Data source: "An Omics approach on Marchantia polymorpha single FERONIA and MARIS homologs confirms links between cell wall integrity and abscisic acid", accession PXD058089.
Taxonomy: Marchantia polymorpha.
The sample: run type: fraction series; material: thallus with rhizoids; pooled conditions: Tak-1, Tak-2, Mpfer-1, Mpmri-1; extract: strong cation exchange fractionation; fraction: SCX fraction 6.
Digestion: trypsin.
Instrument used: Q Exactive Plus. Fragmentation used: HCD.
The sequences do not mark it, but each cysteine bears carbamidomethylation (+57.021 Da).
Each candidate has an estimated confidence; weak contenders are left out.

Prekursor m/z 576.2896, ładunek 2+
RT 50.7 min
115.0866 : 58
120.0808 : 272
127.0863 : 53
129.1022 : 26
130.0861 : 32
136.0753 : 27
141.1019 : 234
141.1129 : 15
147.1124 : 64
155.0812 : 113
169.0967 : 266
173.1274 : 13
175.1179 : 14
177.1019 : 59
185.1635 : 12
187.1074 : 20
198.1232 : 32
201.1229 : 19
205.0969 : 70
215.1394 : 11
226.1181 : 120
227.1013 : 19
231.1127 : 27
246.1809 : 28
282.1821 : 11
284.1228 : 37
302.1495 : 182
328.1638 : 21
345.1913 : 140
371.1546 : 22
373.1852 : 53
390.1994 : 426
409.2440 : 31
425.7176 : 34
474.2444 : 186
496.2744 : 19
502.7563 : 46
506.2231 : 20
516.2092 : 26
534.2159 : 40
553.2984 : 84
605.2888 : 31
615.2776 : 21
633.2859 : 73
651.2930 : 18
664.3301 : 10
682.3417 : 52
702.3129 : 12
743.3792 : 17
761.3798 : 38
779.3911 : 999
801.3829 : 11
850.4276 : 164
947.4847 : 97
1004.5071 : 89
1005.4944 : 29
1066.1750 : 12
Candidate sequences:
* FGPAPEGSYVK | very high
PTMs: none
Chemical formula: C54H78N12O16
Error: -1.1 ppm
Matched intensity: 90%
Cleavages seen: 10 of 10
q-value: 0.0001
From protein: Bet v I/Major latex protein domain-containing protein (AXG93_1162s1220, A0A176WSH0)
Observed mass: 1150.565 Da
Order not fixed by the main ion series: none
Assignments: 120.0808: immonium F; 127.0863: int(GP-28); 129.1022: y1-18; 130.0861: y1-17; 136.0753: immonium Y; 141.1019: int(PA-28); 147.1124: y1; 155.0812: int(GP); 169.0967: int(PA); 177.1019: a2; 205.0969: b2; 226.1181: int(GPA); 227.1013: int(PE); 246.1809: y2; 284.1228: int(PEG); 302.1495: b3; 345.1913: a4; 371.1546: int(PEGS); 373.1852: b4; 390.1994: y7^2+; 409.2440: y3; 425.7176: y8^2+; 474.2444: y9^2+; 496.2744: y4; 502.7563: y10^2+; 534.2159: int(PEGSY); 553.2984: y5; 633.2859: int(PEGSYV); 664.3301: y6-18; 682.3417: y6; 761.3798: y7-18; 779.3911: y7; 850.4276: y8; 947.4847: y9; 1004.5071: y10